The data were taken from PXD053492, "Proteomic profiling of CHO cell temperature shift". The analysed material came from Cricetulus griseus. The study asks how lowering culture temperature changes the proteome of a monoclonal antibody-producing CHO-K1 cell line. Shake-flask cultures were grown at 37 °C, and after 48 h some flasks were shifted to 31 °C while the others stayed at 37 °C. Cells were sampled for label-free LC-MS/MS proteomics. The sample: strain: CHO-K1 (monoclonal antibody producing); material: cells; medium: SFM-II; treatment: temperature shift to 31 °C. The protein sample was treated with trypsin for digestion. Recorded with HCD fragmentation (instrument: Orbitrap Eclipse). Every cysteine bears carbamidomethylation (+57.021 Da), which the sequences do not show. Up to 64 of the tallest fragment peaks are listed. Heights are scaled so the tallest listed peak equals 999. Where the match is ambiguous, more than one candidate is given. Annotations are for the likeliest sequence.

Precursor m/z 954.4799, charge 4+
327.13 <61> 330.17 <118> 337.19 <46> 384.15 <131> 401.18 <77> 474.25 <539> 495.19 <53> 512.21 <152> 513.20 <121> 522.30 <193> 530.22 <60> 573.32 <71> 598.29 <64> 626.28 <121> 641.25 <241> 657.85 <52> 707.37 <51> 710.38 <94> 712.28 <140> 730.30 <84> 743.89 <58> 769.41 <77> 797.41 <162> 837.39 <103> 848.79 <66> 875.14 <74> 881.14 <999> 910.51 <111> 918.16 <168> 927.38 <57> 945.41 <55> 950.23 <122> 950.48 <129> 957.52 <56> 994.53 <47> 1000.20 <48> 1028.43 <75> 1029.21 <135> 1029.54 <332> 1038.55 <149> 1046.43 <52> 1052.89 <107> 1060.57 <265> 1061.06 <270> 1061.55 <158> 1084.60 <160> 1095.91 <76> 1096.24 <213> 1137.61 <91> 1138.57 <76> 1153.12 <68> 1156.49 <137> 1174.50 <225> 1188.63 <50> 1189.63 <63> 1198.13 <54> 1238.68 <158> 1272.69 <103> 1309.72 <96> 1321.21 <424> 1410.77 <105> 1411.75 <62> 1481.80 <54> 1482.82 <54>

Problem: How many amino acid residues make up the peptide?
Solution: Length: 38 residues.

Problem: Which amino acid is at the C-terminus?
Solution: The residue is lysine (K).

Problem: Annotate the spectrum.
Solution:
881.14 y26+++
474.25 y4
1321.21 y26++
1029.54 y30+++ isotope
1060.57 y20++
641.25 b7-H2O
1174.50 b12
1096.24 y32+++ isotope
522.30 internal-PPAAGK
797.41 y7
1238.68 y11
512.21 b6-H2O
1038.55 y9
712.28 b8-H2O
1156.49 b12-H2O
1029.21 y30+++
384.15 b5-H2O
950.48 p-NH3++++ isotope
950.23 p-NH3++++
513.20 b6-NH3
910.51 y8
1052.89 y31+++
1410.77 y13
1272.69 y25++
1309.72 y12
710.38 y6
1137.61 y10
730.30 b8
1138.57 y33+++
1095.91 y32+++
1028.43 b11-H2O
573.32 y5
1153.12 y22++
848.79 y25+++
327.13 b4-H2O
530.22 b6
927.38 b10-H2O
957.52 y28+++
1481.80 y14
1046.43 b11
707.37 y20+++
1188.63 y23++
1000.20 y29+++
337.19 internal-PPAA

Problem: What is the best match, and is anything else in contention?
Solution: EGTGGQEASQTQPPAAGKPLEAEVATATVQLSHVPETK
Estimated confidence: 99%
Competing matches: none close